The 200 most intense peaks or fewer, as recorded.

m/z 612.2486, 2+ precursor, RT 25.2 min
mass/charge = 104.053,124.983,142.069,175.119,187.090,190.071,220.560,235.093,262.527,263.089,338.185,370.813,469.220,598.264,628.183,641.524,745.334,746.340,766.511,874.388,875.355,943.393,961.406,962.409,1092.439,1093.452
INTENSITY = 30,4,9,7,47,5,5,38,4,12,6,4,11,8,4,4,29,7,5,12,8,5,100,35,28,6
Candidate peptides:
* MMSEFEMYR (confidence 99%)
Calculated mass: 1222.4821 Da; Error: +0.5 ppm; Cleavages seen: 8 of 8; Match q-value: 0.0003; Stretches of unproven order: none
Annotation: y7 = 961.406, a2 = 235.093, y7 isotope = 962.409, M immonium = 104.053, y5 = 745.334, y8 = 1092.439, y6 = 874.388, b2 = 263.089, y3 = 469.220, y4 = 598.264, y5 isotope = 746.340, y1 = 175.119, y8 isotope = 1093.452, y2 = 338.185, y7-H2O = 943.393

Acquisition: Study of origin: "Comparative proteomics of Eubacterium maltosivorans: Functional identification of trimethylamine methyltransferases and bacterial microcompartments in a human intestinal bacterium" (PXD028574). The specimen is from Eubacterium maltosivorans. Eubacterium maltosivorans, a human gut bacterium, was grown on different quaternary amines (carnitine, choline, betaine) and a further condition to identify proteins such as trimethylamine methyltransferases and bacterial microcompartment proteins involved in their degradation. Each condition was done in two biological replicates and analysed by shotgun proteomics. Recorded for this sample: material: cells; medium: basal medium with 2.5 g/L peptone and 2.5 g/L yeast extract; treatment: carnitine; dose: 20 mM; time: late exponential phase. Digestion was done with trypsin. Peptides were fragmented with HCD and the spectra were recorded on Orbitrap Exploris 480.